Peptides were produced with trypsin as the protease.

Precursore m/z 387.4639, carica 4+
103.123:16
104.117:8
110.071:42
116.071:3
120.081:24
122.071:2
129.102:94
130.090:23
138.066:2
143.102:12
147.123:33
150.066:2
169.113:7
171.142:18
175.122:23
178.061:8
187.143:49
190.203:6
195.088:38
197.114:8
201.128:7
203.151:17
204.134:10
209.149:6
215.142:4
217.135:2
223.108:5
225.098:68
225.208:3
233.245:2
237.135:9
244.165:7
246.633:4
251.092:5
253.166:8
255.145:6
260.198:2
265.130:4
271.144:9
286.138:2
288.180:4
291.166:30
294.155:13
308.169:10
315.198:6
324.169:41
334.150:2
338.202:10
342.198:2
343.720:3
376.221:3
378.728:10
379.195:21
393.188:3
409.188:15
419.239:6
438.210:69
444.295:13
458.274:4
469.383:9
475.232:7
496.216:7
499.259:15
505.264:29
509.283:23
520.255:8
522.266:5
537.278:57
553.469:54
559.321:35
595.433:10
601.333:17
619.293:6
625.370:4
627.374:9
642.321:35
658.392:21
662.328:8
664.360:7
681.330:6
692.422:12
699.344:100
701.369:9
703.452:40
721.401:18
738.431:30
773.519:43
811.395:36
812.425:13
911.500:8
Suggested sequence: SHVNVVVIGHVDSGK
Est. probability: 99%
Mods: none; Molecular formula: C67H111N21O21; Precursor error: +0.1 ppm; Intensity explained: 45%; Backbone bonds with an ion: 11 of 14; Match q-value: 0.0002; Neutral mass: 1545.826 Da; Order taken from the database: S1-H2, V11-D12, G14-K15
Ion assignments: y(7) = 699.344; y(1)-H2O = 129.102; b(4) = 438.210; b(2) = 225.098; b(5) = 537.278; Imm-H = 110.071; b(3) = 324.169; y(4)-NH3++ = 195.088; y(6) = 642.321; y(3) = 291.166; y(5) = 505.264; a(5) = 509.283; y(14)-H2O++ = 721.401; int(GHV) = 294.155; y(8) = 812.425; y(2) = 204.134; y(9) = 911.500; b(5)-NH3 = 520.255; y(7)-H2O = 681.330